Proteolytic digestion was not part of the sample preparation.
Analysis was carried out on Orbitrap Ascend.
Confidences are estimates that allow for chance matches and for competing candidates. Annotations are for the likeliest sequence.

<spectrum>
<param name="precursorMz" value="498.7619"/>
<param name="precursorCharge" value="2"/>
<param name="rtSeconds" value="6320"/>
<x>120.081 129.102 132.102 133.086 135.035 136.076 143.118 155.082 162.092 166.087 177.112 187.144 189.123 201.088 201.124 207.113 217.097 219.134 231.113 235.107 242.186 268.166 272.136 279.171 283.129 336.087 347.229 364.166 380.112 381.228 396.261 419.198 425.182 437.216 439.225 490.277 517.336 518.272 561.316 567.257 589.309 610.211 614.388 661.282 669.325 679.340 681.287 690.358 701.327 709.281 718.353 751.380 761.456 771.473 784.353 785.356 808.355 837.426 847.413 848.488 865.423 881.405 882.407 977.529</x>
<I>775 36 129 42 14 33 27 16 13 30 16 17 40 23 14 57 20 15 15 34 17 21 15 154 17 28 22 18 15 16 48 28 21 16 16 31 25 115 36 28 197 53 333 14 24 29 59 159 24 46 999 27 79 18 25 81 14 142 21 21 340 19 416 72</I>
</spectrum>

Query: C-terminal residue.
L/I, that is, leucine or isoleucine.

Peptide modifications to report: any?
No, none.

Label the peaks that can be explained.
y1	132.102
y2	279.171
b2	272.136
b4	518.272
b5	589.309
b6	718.353
b7	865.423
b6-NH3	701.327
b7-H2O	847.413
a4	490.277
a5	561.316
a6	690.358
a7	837.426
internal AE	201.088
imm(F)	120.081

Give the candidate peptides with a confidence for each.
* RDFVAEFL (98%)
Likely also present: FSFPGLKSL/2 at m/z 498.28, with y2 219.134, b2 235.107, y3 347.229, y5 517.336, y6 614.388, y7 761.456, y8 848.488